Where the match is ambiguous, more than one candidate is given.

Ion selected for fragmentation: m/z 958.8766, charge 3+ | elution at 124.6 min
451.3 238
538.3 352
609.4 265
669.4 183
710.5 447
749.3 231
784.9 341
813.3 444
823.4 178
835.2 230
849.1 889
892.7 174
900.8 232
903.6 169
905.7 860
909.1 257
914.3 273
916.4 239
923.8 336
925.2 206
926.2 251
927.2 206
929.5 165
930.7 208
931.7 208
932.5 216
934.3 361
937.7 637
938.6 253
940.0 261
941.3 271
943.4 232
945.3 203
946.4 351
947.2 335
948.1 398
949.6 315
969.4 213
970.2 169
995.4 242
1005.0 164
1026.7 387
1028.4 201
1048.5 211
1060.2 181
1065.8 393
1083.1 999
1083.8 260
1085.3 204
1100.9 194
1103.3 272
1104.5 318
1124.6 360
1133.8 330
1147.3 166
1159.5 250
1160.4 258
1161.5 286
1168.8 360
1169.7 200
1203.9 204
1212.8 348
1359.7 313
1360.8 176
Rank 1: [TMTpro]-K[TMTpro]DATLEAC[Carbamidomethyl]AGALQNLTASK[TMTpro], 99%
Chemical formula: C105[13C]21H215N27[15N]6O39S
Calculated monoisotopic mass: 2873.6102 Da
Precursor mass error: -0.8 ppm
Share of listed intensity explained: 45%
Bond coverage: 13 of 18
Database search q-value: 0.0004
Organism: Homo sapiens
Order not fixed by the main ion series: K1-A3, L5-A7, C8-A9
What each peak is:
451.3	y1
538.3	y2
609.4	y3
669.4	b7^2+
710.5	y4
784.9	b9^2+
813.3	b10^2+
823.4	y5
849.1	b11^2+
905.7	b12^2+
923.8	b3
926.2	y15^2+
937.7	y6
938.6	y6 13C
1026.7	b14^2+
1065.8	y7
1083.1	b15^2+
1133.8	b16^2+
1160.4	b17-H2O^2+
1203.9	b18-H2O^2+
1212.8	b18^2+

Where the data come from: The biological material was derived from Homo sapiens. Sample details: strain: HEK293A; material: cells; extract: streptavidin pulldown of biotinylated proteins; multiplexed conditions: Galphaq(Q209L)-TurboID, Galphaq(wild type)-TurboID, TurboID-CaaX control. Peptides were produced with trypsin as the protease. The spectra come from Orbitrap Fusion, and fragmentation was by CID. Fragments were measured at unit resolution, so match them within 0.5 m/z.